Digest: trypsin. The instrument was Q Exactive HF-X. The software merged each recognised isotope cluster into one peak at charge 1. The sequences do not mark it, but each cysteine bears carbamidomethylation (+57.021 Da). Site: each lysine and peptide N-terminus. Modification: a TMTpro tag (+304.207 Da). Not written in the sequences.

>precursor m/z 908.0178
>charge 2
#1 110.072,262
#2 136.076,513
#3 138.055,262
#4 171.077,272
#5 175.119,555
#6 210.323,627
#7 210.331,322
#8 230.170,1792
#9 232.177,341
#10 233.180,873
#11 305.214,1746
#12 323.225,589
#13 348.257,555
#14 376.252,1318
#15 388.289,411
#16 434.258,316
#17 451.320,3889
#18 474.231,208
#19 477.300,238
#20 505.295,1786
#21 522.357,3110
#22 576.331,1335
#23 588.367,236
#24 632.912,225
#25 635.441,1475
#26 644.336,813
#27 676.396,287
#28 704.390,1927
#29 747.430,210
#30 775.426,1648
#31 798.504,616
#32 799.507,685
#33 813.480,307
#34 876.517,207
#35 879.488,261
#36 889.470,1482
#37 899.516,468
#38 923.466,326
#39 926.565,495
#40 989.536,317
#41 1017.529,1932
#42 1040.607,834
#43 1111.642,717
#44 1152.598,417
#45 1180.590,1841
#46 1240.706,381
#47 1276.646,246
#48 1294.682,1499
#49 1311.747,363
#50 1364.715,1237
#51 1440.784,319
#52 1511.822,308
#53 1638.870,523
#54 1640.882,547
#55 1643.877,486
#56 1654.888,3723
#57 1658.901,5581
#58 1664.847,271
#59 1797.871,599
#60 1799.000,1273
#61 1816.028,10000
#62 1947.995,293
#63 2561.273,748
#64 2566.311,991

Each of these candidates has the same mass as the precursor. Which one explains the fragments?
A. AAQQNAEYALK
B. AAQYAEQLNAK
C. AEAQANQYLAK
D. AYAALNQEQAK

Pick C, AEAQANQYLAK.

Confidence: 0.99
Annotated peaks: [(136.076, "imm. Y"), (305.214, "tag ion"), (348.257, "a1"), (376.252, "b1"), (451.320, "y1"), (477.300, "a2"), (505.295, "b2"), (522.357, "y2"), (576.331, "b3"), (635.441, "y3"), (676.396, "a4"), (704.390, "b4"), (747.430, "a5"), (775.426, "b5"), (798.504, "y4"), (889.470, "b6"), (926.565, "y5"), (989.536, "a7"), (1017.529, "b7"), (1040.607, "y6"), (1111.642, "y7"), (1152.598, "a8"), (1180.590, "b8"), (1276.646, "b9-17"), (1364.715, "b10")]